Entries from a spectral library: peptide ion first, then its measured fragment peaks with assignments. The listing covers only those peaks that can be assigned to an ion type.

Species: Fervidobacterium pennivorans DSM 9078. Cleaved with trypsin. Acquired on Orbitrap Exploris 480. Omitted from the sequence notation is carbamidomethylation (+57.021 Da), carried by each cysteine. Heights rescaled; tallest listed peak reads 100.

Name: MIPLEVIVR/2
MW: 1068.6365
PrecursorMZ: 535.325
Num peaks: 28
158.09 2 y1-NH3
175.12 16 y1
183.15 48 IP-CO internal
185.16 5 VI-CO internal
201.12 2 EV-CO internal
211.14 24 IP internal
213.16 3 VI internal
215.14 3 LE-CO internal
217.14 82 a2
229.12 2 EV internal
243.13 3 LE internal
245.13 9 b2
257.16 2 y2-NH3
274.19 4 y2
340.19 12 PLE internal
342.20 1 LEV internal
387.27 7 y3
404.26 2 y7-H2O 2+
413.26 40 y7 2+
439.25 8 PLEV internal
486.34 19 y4
552.34 3 PLEVI internal
597.37 3 y5-H2O
615.38 69 y5
651.40 1 PLEVIV internal
728.46 41 y6
825.52 100 y7
938.60 1 y8
Assignment confidence: confident, 99%

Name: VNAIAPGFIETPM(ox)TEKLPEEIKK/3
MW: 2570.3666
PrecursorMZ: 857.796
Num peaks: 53
120.08 4 immonium F
129.10 16 y1-H2O
147.11 6 y1
155.08 9 PG internal
157.13 6 AI-CO internal
158.09 5 NA-CO internal
169.10 6 AP internal
185.13 9 AI internal
186.09 11 NA internal
186.12 4 a2
197.09 9 b2-NH3
214.12 63 b2
256.17 5 AIA internal
267.14 3 b3-H2O
275.21 11 y2
285.16 100 b3
299.17 19 NAI internal
302.15 23 PGF internal
356.14 3 PEE internal
370.21 15 NAIA internal
373.19 5 APGF internal
388.29 5 y3
398.24 13 b4
415.23 10 PGFI internal
452.25 3 b5-NH3
469.28 5 b5
544.28 11 PGFIE internal
597.32 4 PEEIK internal
645.32 11 PGFIET internal
716.36 7 PM(ox)TEKL internal
729.89 7 y12 2+
743.43 29 y6
780.42 4 y13 2+
844.94 5 y14 2+
901.48 7 y15 2+
971.54 3 y17-CH4SO 2+
975.02 3 y16 2+
984.61 5 y8
1003.53 7 y17 2+
1020.06 26 y18-CH4SO 2+
1043.06 6 y18-H2O 2+
1052.06 53 y18 2+
1055.58 10 y19-CH4SO 2+
1079.06 3 y19-NH3 2+
1087.58 20 y19 2+
1113.65 3 y9
1144.11 4 y20 2+
1214.70 3 y10
1394.79 18 y12-CH4SO
1458.79 24 y12
1495.84 5 y13-CH4SO
1559.84 9 y13
1688.89 8 y14
Assignment confidence: confident, 99%

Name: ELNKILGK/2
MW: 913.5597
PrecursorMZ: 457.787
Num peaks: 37
129.10 100 y1-H2O
130.09 32 y1-NH3
147.11 47 y1
186.12 23 y2-H2O
187.11 9 y2-NH3
199.18 5 IL-CO internal
204.13 94 y2
215.14 90 a2
225.12 13 b2-H2O
227.18 3 IL internal
228.13 3 LN internal
243.15 25 NK internal
299.21 2 y3-H2O
317.22 50 y3
328.21 5 y6-NH3 2+
336.72 11 y6 2+
355.27 3 KIL internal
356.23 17 LNK internal
357.18 3 b3
384.75 2 y7-NH3 2+
393.26 14 y7 2+
412.29 3 y4-H2O
430.30 28 y4
448.78 61 p-H2O 2+
467.26 9 b4-H2O
469.32 13 LNKI internal
485.27 5 b4
558.40 18 y5
580.35 37 b5-H2O
598.36 9 b5
655.42 8 y6-NH3
672.44 45 y6
693.43 9 b6-H2O
711.44 4 b6
750.45 3 b7-H2O
751.44 2 b7-NH3
768.47 4 b7
Assignment confidence: confident, 99%